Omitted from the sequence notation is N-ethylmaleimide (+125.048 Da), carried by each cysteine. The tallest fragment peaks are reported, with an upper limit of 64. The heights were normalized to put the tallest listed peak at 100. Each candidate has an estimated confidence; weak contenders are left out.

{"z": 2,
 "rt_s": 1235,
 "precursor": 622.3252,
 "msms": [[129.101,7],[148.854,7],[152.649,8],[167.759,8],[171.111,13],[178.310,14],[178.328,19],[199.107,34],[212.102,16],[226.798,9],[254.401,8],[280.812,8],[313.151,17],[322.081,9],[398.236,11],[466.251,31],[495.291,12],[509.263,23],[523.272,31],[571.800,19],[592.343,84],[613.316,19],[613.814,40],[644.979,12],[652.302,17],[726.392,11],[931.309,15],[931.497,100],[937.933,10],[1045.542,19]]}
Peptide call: TPNPNQPPPGPK (confidence 0.99)
Modified residues: none
Monoisotopic mass: 1242.6357 Da
Error: +0.1 ppm
Explained intensity: 74%
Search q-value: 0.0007
Measured neutral mass: 1242.636 Da
Order taken from the database: P4-Q6, P9-K12
Matched peaks: y9 (931.497) | y6 (592.343) | parent-NH3^2 (613.814) | b2 (199.107) | y10^2 (523.272) | y9^2 (466.251) | y11^2 (571.800) | y10 (1045.542) | parent-H2O^2 (613.316) | b6 (652.302) | b3 (313.151) | PN internal (212.102) | a2 (171.111) | y5 (495.291) | y4 (398.236) | y1-H2O (129.101)

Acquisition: Organisms in this study: Yarrowia lipolytica and Rhodotorula toruloides. The sample: strain: IFO0880; material: cells; method: label-free data-dependent acquisition, Orbitrap Fusion Lumos. Enzyme used for proteolysis: trypsin. Fragmentation technique: HCD.